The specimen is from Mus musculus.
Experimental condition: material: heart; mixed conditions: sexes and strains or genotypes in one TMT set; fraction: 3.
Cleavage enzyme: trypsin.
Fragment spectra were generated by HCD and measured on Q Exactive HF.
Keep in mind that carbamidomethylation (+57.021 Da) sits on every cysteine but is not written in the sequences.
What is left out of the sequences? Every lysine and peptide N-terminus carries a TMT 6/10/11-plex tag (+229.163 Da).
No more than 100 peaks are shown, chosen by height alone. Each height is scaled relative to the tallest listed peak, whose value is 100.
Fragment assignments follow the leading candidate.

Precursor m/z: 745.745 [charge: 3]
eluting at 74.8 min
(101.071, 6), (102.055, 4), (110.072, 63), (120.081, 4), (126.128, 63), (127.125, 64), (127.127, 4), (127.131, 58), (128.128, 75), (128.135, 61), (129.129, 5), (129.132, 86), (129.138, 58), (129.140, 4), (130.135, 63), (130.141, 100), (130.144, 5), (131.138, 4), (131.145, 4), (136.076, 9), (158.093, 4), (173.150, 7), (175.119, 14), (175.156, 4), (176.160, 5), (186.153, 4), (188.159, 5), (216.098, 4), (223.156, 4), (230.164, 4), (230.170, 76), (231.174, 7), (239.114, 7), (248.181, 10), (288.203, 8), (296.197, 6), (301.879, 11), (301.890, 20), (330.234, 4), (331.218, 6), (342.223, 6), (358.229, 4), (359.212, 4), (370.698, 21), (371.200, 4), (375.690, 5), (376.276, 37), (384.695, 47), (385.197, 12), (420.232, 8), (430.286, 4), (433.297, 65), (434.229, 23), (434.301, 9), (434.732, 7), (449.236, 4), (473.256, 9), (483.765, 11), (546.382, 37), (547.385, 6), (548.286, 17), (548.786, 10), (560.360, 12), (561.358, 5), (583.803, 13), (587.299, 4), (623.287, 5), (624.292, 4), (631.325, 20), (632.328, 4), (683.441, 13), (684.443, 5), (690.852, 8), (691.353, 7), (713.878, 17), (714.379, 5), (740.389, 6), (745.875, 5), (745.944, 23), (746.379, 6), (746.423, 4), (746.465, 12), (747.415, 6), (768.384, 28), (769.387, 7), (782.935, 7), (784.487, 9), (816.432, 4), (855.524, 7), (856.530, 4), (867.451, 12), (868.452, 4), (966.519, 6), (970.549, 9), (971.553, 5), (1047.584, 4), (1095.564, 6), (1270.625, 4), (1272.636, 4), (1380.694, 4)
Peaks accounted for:
130.14	reporter
129.13	reporter
230.17	cleaved tag
128.13	reporter
433.30	y2+
127.13	reporter
126.13	reporter
110.07	imm(H)
130.14	reporter
128.14	reporter
127.13	reporter
129.14	reporter
384.70	b5++
546.38	y3+
376.28	y1+
768.38	b5+
434.23	b6++
631.33	b4+
548.29	b8++
683.44	y4+
583.80	b9++
385.20	b5++ isotope
867.45	b6+
483.77	b7++
548.79	b8++ isotope
434.30	y2+ isotope
473.26	b2+
970.55	y7+
784.49	y5+
690.85	b11++
434.73	b6++ isotope
691.35	b11++ isotope
769.39	b5+ isotope
855.52	y6+
231.17	cleaved tag isotope
239.11	internal TH
1095.56	b8+
740.39	a5+
547.39	y3+ isotope
101.07	imm(Q)
966.52	b7+
342.22	y4++
971.55	y7+ isotope
684.44	y4+ isotope
375.69	b5-H2O++
129.13	reporter
130.14	reporter
868.45	b6+ isotope
102.06	imm(E)
856.53	y6+ isotope
131.14	reporter
129.14	reporter
330.23	a1+
358.23	b1+
131.15	reporter
632.33	b4+ isotope
1380.69	b11+
127.13	reporter
Best match: QDGTHVVEAVDATHIGK
Probability: 99%
PTMs: only the fixed ones; Elemental formula: C91[13C]8H161N25[15N]2O31; Monoisotopic mass: 2234.2061 Da; Backbone bonds with an ion: 15 of 16; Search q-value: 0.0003; Protein match: Coagulation factor XIII A chain (F13a1, Q8BH61); Neutral mass: 2234.213 Da; Order not fixed by the main ion series: G3-T4